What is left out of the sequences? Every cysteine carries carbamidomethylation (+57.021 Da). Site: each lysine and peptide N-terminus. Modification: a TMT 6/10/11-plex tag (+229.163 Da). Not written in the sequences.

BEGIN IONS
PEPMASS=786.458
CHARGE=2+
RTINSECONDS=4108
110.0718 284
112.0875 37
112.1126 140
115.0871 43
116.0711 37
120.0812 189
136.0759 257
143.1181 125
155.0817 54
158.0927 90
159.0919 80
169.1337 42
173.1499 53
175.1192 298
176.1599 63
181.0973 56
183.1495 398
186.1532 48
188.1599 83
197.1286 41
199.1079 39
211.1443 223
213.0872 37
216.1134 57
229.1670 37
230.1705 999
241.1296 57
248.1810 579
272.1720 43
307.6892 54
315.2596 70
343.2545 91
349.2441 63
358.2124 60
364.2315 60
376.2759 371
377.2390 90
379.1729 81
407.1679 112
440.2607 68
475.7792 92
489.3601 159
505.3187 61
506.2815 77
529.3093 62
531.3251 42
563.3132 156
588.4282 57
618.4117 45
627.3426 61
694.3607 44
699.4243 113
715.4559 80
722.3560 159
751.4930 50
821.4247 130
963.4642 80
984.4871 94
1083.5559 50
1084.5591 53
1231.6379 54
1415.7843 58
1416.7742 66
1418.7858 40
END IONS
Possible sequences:
* FESEVYVLK (99%)
PTMs: only the fixed ones
Molecular formula: C69[13C]8H120N12[15N]2O20
Calculated mass: 1570.9012 Da
Protein match: Elongation factor Tu (tuf, P33171)
Location: 315-323
Species: Synechococcus elongatus
Residues whose order the peaks leave open: S3-E4
Explained peaks:
ion	m/z
F immonium	120.0812
Y immonium	136.0759
whole tag	230.1705
a_1	349.2441
y_1	376.2759
b_1	377.2390
y_2	489.3601
b_2	506.2815
y_3	588.4282
a_4	694.3607
b_4	722.3560
y_4	751.4930
b_5	821.4247
b_6	984.4871
b_7	1083.5559
b_7+i	1084.5591

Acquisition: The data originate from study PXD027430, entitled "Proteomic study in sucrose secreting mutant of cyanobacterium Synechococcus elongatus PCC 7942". The sample under study is from Synechococcus elongatus PCC 7942 = FACHB-805. Sample details: strain: PCC 7942. Proteolysis was carried out with trypsin. MS used: Q Exactive HF.